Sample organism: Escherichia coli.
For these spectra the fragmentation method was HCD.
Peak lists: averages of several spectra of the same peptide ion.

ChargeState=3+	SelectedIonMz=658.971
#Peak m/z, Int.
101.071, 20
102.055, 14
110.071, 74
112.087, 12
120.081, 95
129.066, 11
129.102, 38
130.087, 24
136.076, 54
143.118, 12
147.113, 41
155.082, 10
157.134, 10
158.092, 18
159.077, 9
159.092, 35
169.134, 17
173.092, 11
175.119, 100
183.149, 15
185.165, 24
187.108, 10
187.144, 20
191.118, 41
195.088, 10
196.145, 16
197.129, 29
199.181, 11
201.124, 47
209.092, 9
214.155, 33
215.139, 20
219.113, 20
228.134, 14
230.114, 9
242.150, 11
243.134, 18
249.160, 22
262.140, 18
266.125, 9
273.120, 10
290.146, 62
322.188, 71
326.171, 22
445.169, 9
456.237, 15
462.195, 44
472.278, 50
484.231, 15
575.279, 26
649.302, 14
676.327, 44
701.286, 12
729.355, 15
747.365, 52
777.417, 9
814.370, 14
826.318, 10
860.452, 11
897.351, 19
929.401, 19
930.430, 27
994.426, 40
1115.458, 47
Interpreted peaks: 175.119 -> y1 +R; 462.195 -> y4 +GDD; 575.279 -> y5 +L; 676.327 -> y6 +T; 747.365 -> y7 +A; 860.452 -> y8 +I; 219.113 -> b2 +AF; 484.231 -> b5 +AGH; 701.286 -> b7 +C(+57.02)G; 814.370 -> b8 +I; 929.401 -> b9 +D; 1115.458 -> b11 +AD; 158.092 -> y1-17; 273.120 -> y2-17; 445.169 -> y4-17; 729.355 -> y7-18; 191.118 -> a2; 456.237 -> a5; 101.071 -> AG-28 internal; 129.066 -> AG internal; 155.082 -> AT-18 internal; 173.092 -> AT internal; 187.144 -> TL-28 internal; 195.088 -> GH internal; 197.129 -> TL-18 internal; 215.139 -> TL internal; 266.125 -> AGH internal; 110.071 -> H immonium; 112.087 -> R-17 immonium; 120.081 -> F immonium
Leading candidate: AFAGHC(+57.02)GIDADIATLGDDR
Estimated probability: 99%
Modifications: carbamidomethylation on C6
Theoretical neutral mass: 1973.8901 Da
Matched intensity: 50%
Source protein: Phosphoribosylformylglycinamidine synthase (purL, P15254)
Residues whose order the peaks leave open: A1-F2, A3-H5, C6-G7, A10-D11, G16-D18